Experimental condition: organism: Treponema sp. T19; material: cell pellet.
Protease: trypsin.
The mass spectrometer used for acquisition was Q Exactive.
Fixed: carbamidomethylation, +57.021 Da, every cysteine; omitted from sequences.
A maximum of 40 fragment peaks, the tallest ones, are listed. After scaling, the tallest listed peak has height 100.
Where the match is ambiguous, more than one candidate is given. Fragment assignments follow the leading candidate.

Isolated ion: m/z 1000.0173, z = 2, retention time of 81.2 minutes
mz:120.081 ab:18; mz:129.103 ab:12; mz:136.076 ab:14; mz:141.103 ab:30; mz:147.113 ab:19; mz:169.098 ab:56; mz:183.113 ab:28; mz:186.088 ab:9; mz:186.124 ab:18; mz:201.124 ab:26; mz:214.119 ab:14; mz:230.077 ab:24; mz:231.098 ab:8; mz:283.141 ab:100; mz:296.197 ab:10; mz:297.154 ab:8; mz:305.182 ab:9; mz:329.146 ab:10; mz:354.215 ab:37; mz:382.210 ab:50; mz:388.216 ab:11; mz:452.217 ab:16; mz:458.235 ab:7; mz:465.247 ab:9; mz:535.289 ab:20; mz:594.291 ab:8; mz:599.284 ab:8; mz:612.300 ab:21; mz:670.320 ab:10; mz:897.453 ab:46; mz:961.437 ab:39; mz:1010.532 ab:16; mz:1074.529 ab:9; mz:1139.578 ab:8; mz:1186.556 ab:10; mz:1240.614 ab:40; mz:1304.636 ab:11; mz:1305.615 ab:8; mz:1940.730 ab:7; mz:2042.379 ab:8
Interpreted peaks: immonium F = 120.081, y1-H2O = 129.103, y1 = 147.113, b2-H2O = 183.113, b2 = 201.124, internal PAN = 283.141, b3-H2O = 296.197, y3 = 305.182, internal PANV = 382.210, y4-CH4SO = 388.216, y4 = 452.217, y5-CH4SO = 535.289, y5 = 599.284, internal PANVTE = 612.300, y6 = 670.320, y9-CH4SO = 897.453, y9 = 961.437, y10-CH4SO = 1010.532, y10 = 1074.529, y11-CH4SO = 1139.578, y11-NH3 = 1186.556, y12-CH4SO = 1240.614
Shortlist:
* VTIPANVTEIGSFAFM[Oxidation]GTK (0.99)
PTMs: oxidation on M16; Chemical formula: C90H143N21O28S; Precursor mass error: +3.4 ppm; Bond coverage: 8 of 18; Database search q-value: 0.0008; Observed mass: 1998.020 Da; Residues whose order the peaks leave open: V1-T2, I3-E9, G11-F13, G17-T18